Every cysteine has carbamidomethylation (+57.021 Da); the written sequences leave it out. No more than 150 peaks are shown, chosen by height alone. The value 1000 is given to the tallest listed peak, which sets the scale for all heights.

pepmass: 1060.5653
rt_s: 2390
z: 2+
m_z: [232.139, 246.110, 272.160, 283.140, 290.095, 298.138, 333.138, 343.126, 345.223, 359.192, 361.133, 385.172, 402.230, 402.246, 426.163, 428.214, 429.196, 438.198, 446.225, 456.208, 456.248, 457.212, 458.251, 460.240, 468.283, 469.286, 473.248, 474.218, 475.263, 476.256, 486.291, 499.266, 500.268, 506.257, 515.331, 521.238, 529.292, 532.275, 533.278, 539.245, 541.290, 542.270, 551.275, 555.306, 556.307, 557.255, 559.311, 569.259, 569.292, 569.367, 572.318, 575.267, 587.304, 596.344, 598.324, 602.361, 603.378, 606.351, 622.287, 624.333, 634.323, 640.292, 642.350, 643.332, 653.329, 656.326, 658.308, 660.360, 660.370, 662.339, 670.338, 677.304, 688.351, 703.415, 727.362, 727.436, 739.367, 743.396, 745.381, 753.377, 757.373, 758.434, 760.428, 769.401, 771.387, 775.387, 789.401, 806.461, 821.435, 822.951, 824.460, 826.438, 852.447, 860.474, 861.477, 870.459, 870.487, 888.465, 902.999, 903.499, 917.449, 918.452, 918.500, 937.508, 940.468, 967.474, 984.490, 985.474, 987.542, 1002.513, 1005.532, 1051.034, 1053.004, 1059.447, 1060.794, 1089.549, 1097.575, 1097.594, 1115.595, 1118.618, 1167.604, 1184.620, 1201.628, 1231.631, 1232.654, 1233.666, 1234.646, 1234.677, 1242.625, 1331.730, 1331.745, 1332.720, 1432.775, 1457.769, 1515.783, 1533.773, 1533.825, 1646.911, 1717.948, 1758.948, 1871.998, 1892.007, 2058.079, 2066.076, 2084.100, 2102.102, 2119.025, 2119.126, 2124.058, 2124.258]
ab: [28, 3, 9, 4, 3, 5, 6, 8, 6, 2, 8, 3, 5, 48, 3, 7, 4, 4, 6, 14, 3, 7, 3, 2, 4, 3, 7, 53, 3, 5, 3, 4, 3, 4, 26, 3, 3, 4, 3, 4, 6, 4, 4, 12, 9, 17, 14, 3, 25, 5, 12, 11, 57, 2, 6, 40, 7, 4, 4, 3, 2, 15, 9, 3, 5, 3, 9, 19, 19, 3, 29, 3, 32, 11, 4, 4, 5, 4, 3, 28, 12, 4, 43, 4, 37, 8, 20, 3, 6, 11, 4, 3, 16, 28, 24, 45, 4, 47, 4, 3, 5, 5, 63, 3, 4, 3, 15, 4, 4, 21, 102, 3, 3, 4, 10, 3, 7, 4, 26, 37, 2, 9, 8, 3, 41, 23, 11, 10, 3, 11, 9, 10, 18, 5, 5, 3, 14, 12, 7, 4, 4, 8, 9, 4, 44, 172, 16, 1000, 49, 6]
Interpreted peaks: 232.139: y2, 246.110: int. SSA, 272.160: int. SAL, 298.138: b3-H2O, 345.223: y3, 359.192: int. SSAL, 361.133: int. DSSA, 385.172: b4-H2O, 402.246: y4, 446.225: a5, 456.208: b5-H2O, 457.212: b5-H2O M+1, 474.218: b5, 515.331: y5, 559.311: a6, 569.292: b6-H2O, 587.304: b6, 602.361: y6, 660.360: a7, 670.338: b7-H2O, 688.351: b7, 703.415: y7, 743.396: y8-NH3, 760.428: y8, 771.387: b8-H2O, 789.401: b8, 860.474: a9, 861.477: a9 M+1, 870.459: b9-H2O, 888.465: b9, 902.999: y19 2+, 903.499: y19 2+ M+1, 918.500: y10, 937.508: y20-H2O 2+, 984.490: b10-H2O, 985.474: b10-NH3, 1002.513: b10, 1005.532: y11, 1097.575: b11-H2O, 1115.595: b11, 1118.618: y12, 1184.620: b12-H2O, 1232.654: y13, 1233.666: y13 M+1, 1234.677: y13 M+2, 1242.625: b13-NH3, 1331.730: y14, 1432.775: y15, 1533.825: y16, 1646.911: y17, 1717.948: y18, 1892.007: y20
Candidate peptides:
  IDSSALTTVNLSGTGTSLGIGR | very high
Precursor error: +1.9 ppm
Explained intensity: 38%
Species: Caulobacter vibrioides
Observed mass: 2119.116 Da
Order taken from the database: I1-D2, G13-T14, G21-R22

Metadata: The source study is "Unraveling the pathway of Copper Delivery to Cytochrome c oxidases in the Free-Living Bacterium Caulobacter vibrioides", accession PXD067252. Sample source (organism): Caulobacter vibrioides NA1000. Sample details: strain: NA1000; material: whole cells. The protease used was trypsin. The data come from timsTOF Pro.